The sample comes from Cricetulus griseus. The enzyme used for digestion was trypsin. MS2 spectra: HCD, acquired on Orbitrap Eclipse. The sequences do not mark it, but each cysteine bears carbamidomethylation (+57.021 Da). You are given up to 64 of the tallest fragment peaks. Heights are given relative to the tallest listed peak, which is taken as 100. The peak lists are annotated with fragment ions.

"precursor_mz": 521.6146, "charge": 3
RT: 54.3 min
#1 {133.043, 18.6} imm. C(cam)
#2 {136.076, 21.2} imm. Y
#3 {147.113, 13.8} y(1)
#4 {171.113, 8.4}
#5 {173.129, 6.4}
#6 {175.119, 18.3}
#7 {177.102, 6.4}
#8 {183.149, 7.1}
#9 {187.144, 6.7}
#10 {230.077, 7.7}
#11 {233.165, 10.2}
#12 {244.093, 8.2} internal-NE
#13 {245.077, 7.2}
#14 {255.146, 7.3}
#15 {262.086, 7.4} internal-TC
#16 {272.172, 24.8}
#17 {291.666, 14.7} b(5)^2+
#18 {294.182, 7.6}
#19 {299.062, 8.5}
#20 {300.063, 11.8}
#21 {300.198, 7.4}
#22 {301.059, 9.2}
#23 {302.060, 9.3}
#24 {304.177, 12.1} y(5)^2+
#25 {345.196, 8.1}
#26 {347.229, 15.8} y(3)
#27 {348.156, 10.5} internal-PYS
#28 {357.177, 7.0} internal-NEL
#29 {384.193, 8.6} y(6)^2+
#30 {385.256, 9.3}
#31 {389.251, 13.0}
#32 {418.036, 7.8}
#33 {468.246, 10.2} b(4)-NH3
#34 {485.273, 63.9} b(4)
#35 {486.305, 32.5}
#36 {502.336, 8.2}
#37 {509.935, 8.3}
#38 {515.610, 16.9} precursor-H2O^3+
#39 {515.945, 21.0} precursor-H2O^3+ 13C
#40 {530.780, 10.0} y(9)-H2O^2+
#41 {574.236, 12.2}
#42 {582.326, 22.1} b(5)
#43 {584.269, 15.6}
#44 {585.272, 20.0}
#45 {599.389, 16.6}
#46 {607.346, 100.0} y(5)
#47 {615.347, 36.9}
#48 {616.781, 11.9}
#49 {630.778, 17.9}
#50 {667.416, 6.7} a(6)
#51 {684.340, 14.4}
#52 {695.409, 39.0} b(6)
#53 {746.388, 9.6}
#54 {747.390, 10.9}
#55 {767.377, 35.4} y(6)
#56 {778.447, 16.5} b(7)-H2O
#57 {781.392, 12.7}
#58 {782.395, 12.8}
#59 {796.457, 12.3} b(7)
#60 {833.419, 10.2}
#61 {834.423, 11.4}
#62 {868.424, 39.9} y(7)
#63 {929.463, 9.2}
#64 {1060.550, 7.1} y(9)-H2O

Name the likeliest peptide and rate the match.
KNELPLTCPYSLK, 99%
Apparently also in the isolation window: LGSAAAEESMETLPR (3+, m/z 521.26): 171.113 is b(2), 175.119 is y(1), 272.172 is y(2), 385.256 is y(3), 486.305 is y(4), 615.347 is y(5), 746.388 is y(6), 833.419 is y(7)